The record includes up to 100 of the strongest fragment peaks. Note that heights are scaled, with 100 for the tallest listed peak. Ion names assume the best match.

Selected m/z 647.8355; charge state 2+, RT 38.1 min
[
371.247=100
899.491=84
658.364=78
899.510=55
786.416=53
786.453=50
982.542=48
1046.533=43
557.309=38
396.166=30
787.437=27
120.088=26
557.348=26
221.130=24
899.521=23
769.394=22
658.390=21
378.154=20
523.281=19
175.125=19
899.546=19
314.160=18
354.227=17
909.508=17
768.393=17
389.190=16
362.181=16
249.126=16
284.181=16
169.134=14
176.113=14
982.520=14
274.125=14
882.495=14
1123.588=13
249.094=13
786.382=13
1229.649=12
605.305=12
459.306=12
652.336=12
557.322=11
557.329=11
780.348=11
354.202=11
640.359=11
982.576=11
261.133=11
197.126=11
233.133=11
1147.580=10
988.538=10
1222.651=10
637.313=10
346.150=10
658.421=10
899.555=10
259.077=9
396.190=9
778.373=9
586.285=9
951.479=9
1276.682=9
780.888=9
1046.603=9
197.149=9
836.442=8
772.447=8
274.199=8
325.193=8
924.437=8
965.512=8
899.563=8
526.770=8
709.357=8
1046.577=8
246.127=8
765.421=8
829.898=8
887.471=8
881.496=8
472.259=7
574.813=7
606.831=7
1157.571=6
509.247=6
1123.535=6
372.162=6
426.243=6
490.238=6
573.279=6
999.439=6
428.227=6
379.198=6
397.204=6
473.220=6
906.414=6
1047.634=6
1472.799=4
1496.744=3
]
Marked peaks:
| m/z | ion |
|---|---|
| 175.125 | y1+ |
| 274.199 | y2+ |
| 371.247 | y3+ |
| 557.322 | y4+ |
| 658.364 | y5+ |
| 786.416 | y6+ |
| 899.510 | y7+ |
| 1046.533 | y8+ |
| 1147.580 | y9+ |
| 249.126 | b2+ |
| 396.166 | b3+ |
| 509.247 | b4+ |
| 637.313 | b5+ |
| 924.437 | b7+ |
| 354.202 | y3-NH3+ |
| 640.359 | y5-H2O+ |
| 768.393 | y6-H2O+ |
| 769.394 | y6-NH3+ |
| 881.496 | y7-H2O+ |
| 882.495 | y7-NH3+ |
| 378.154 | b3-H2O+ |
| 906.414 | b7-H2O+ |
| 221.130 | a2+ |
| 362.181 | int TM[Oxidation]L |
| 389.190 | int M[Oxidation]LQ |
| 490.238 | int TM[Oxidation]LQ |
Peptide candidates:
#1 FTM[Oxidation]LQTWPVR, 99%
Mods: oxidation on M3
Bond coverage: 9 of 9
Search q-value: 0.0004
Observed mass: 1293.656 Da

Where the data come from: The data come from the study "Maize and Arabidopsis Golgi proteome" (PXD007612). The study's record names Arabidopsis thaliana and Zea mays. Protease: trypsin. Analysis was carried out on TripleTOF 5600.